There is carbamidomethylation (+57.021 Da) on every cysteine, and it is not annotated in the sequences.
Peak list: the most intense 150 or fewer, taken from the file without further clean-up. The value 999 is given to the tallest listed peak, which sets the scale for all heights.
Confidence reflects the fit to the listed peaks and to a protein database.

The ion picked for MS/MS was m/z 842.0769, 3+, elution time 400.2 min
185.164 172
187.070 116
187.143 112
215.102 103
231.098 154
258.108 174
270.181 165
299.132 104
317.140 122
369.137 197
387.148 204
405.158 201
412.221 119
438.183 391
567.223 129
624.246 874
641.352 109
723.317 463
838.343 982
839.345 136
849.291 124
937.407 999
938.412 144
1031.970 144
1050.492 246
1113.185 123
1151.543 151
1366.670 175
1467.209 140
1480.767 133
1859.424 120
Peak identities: {"438.183": "y3", "567.223": "y4", "624.246": "y5", "723.317": "y6", "838.343": "y7", "937.407": "y8", "1050.492": "y9", "1151.543": "y10", "405.158": "b4", "258.108": "b3-H2O", "387.148": "b4-H2O", "187.070": "GE internal", "215.102": "VD internal", "231.098": "TE internal", "839.345": "y7 13C", "938.412": "y8 13C"}
Best candidate: SSTELGEDLILSQTLVDVGECMK
Match probability: 90%
Modifications: only the fixed ones; Elemental formula: C105H178N26O41S2; Calculated monoisotopic mass: 2523.2084 Da; Mass error: +0.2 ppm; Explained intensity: 73%; Backbone bonds with an ion: 9 of 22; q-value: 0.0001; From protein: Endophilin-A (TRIADDRAFT_22026, B3RRQ8); Observed mass: 2523.209 Da; Residues whose order the peaks leave open: S1-E4, L5-Q13, C21-K23

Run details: Organism: Trichoplax sp. H2. Conditions of this sample: material: whole animals. Protein digestion was performed with trypsin. Fragmentation was carried out by HCD, with Q Exactive as the instrument.